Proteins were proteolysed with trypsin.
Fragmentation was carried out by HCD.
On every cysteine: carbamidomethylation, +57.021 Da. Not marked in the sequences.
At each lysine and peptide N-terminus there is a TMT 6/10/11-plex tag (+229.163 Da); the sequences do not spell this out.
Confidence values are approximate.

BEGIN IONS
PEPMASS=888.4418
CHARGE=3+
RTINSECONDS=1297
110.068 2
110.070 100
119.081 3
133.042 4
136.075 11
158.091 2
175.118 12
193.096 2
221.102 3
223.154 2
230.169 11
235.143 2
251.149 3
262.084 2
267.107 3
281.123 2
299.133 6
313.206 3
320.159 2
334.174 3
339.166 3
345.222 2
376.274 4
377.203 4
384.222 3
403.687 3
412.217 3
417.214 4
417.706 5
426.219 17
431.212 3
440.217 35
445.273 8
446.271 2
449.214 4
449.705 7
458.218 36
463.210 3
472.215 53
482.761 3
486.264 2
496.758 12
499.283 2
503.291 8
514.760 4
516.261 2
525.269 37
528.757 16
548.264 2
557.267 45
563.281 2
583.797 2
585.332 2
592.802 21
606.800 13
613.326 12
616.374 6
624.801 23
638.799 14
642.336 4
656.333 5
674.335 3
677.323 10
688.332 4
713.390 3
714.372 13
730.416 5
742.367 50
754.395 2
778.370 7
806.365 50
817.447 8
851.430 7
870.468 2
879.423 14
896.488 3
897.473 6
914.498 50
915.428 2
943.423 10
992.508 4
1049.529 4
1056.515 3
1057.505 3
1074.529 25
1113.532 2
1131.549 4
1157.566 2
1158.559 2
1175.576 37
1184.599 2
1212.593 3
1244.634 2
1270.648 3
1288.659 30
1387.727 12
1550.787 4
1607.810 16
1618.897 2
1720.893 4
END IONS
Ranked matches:
- M(+15.99)WNEHLGYVLTCPSNLGTGLR - 0.99
Theoretical neutral mass: 2662.3199 Da
Mass error: -6.1 ppm
Share of listed intensity explained: 70%
Backbone bonds with an ion: 19 of 20
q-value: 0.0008
Precursor neutral mass: 2662.304 Da
Cleavage: one end was not made by the enzyme
Ion assignments:
110.070,immonium H
133.042,immonium C(cam)
136.075,immonium Y
158.091,y1-17
175.118,y1
223.154,internal-HL-28
230.169,intact tag
251.149,internal-HL
262.084,internal-TC
267.107,internal-EH
281.123,internal-PSN-18
299.133,internal-PSN
320.159,internal-GYV
334.174,internal-LGY
345.222,y3
377.203,b1
412.217,internal-PSNL
446.271,y4
463.210,b5-18^2
472.215,b5^2
486.264,y5-17
499.283,b2-64
503.291,y5
528.757,b6^2
548.264,b7-18^2
557.267,b7^2
563.281,b2
613.326,b3-64
616.374,y6
638.799,b8^2
677.323,b3
688.332,b9^2
713.390,y7-17
730.416,y7
742.367,b4-64
778.370,a4
806.365,b4
817.447,y8
879.423,b5-64
896.488,y9-18
897.473,y9-17
914.498,y9
915.428,b13-17^2
943.423,b5
992.508,b6-64
1049.529,b7-64
1056.515,b6
1057.505,y10-17
1074.529,y10
1113.532,b7
1157.566,y11-18
1158.559,y11-17
1175.576,y11
1212.593,b8-64
1270.648,y12-18
1288.659,y12
1387.727,y13
1550.787,y14
1607.810,y15
1720.893,y16